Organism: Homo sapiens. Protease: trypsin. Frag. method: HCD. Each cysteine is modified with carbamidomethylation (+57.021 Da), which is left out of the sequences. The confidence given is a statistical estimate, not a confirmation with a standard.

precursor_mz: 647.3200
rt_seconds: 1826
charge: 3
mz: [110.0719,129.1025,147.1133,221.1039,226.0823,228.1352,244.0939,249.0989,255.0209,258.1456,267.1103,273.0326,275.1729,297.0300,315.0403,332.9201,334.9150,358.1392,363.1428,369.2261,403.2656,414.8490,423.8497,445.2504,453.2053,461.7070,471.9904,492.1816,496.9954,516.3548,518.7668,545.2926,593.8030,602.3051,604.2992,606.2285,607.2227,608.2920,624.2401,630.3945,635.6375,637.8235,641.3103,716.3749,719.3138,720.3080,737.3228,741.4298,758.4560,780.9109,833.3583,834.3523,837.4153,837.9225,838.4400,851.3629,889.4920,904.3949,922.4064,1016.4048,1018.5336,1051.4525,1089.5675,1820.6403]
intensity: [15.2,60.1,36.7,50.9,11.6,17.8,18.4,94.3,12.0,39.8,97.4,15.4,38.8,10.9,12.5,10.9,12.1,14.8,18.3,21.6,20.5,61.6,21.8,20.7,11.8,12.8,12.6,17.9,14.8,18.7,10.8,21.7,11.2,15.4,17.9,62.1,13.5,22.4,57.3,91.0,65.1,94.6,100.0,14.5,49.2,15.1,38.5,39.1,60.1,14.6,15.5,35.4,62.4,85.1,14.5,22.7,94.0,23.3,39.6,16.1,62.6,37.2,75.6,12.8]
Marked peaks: 147.11 [y1 +K], 275.17 [y2 +Q], 403.27 [y3 +K], 516.35 [y4 +L], 630.39 [y5 +N], 758.46 [y6 +Q], 889.49 [y7 +M], 445.25 [y7 2+], 1018.53 [y8 +E], 1089.57 [y9 +A], 545.29 [y9 2+], 602.31 [y10 2+ +N], 837.42 [y14 2+], 604.30 [y15 3+ +H], 267.11 [b2 +EH], 624.24 [b5 +NEN], 737.32 [b6 +L], 851.36 [b7 +N], 922.41 [b8 +A], 461.71 [b8 2+], 1051.45 [b9 +E], 129.10 [y1-H2O], 258.15 [y2-NH3], 741.43 [y6-NH3], 593.80 [y10-NH3 2+], 249.10 [b2-H2O], 363.14 [b3-H2O], 492.18 [b4-H2O], 606.23 [b5-H2O], 607.22 [b5-NH3], 719.31 [b6-H2O], 720.31 [b6-NH3], 833.36 [b7-H2O], 834.35 [b7-NH3], 904.39 [b8-H2O], 641.31 [precursor-H2O 3+], 226.08 [NE-H2O internal], 228.14 [NL internal], 244.09 [NE internal], 358.14 [NEN internal], 110.07 [Imm-H], 837.92 [y14 2+ isotope]
Peptide call: EHNENLNAEMQNLKQK
Confidence: high, 99%
Elemental formula: C79H130N26O29S | Bonds covered: 13 of 15 | Protein match: Hyaluronan mediated motility receptor (HMMR, O75330) | Position in protein: 309-324 | Measured neutral mass: 1938.938 Da | Order not fixed by the main ion series: N3-N5